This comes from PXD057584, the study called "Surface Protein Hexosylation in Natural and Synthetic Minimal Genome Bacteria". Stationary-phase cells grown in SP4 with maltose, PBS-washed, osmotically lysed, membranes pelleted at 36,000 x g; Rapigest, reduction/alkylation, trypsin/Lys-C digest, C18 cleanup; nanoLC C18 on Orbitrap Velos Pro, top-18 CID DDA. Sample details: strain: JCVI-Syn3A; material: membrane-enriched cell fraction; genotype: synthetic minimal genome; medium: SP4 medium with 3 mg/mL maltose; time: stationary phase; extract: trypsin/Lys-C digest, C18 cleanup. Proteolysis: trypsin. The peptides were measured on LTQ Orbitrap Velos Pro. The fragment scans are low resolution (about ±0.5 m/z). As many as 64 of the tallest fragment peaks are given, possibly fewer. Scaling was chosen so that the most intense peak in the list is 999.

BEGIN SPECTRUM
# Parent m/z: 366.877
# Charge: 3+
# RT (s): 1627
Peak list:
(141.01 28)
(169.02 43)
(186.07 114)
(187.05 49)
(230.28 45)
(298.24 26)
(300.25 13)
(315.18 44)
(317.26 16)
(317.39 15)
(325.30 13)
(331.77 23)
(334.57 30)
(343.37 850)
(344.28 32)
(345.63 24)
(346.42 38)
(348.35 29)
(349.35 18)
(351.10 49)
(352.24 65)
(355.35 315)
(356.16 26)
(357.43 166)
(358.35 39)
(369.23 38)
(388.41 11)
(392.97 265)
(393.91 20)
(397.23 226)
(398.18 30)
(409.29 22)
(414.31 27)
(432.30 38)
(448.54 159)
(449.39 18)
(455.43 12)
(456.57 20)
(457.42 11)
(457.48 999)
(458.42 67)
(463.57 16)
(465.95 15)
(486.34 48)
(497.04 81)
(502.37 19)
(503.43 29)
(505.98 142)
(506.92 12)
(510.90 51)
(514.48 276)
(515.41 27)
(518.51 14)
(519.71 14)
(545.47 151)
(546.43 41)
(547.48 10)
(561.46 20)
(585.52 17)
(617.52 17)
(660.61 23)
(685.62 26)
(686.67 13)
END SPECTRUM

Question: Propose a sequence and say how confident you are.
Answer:
  ANEVPEAIKK - 0.99

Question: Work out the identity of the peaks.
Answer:
457.48 → y8^2
343.37 → y6^2
514.48 → y9^2
392.97 → y7^2
397.23 → b4-NH3
448.54 → y8-H2O^2
186.07 → b2
315.18 → b3
169.02 → b2-NH3
398.18 → b4-NH3 M+1
414.31 → b4

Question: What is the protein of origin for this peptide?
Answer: Small ribosomal subunit protein uS5 (rpsE, Q6MSP2, Mycoplasma mycoides), residues 90 to 99.